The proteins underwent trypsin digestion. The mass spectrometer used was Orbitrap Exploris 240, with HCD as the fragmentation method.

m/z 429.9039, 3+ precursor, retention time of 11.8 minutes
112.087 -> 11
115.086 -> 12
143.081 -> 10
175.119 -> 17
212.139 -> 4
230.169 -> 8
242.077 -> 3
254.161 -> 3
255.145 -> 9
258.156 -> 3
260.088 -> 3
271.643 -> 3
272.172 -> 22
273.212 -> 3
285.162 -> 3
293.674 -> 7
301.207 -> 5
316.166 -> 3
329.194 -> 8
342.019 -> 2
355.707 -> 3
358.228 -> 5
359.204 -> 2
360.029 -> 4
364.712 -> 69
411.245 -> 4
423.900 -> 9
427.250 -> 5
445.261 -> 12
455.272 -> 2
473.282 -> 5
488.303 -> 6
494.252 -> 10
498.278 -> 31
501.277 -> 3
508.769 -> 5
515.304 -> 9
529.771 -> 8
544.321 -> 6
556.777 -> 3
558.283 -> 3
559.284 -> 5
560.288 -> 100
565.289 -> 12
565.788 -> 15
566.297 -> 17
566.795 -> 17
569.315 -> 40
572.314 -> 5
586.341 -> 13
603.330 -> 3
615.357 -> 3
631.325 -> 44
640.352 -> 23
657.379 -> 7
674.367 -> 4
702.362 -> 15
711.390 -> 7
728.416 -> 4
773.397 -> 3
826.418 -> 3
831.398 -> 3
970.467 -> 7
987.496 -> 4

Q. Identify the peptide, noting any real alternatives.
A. [+229.1629]-AGSDAAASRPR
ID confidence: secure
Also possible: -

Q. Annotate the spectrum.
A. 112.087: R-NH3 immonium; 115.086: internal AA-CO; 143.081: internal AA; 175.119: y1; 230.169: intact tag; 242.077: internal GSD-H2O; 254.161: y2-H2O; 255.145: y2-NH3; 258.156: y4 2+; 260.088: internal GSD; 272.172: y2; 273.212: a1; 285.162: y5-NH3 2+; 293.674: y5 2+; 301.207: b1; 329.194: y6 2+; 355.707: y7-H2O 2+; 358.228: b2; 364.712: y7 2+; 411.245: y3-NH3; 423.900: parent-H2O 3+; 427.250: b3-H2O; 445.261: b3; 494.252: y10 2+; 498.278: y4-NH3; 508.769: b9 2+; 515.304: y4; 560.288: b4; 569.315: y5-NH3; 586.341: y5; 603.330: a5; 631.325: b5; 640.352: y6-NH3; 657.379: y6; 674.367: a6; 702.362: b6; 711.390: y7-NH3; 728.416: y7; 773.397: b7; 826.418: y8-NH3; 970.467: y10-NH3; 987.496: y10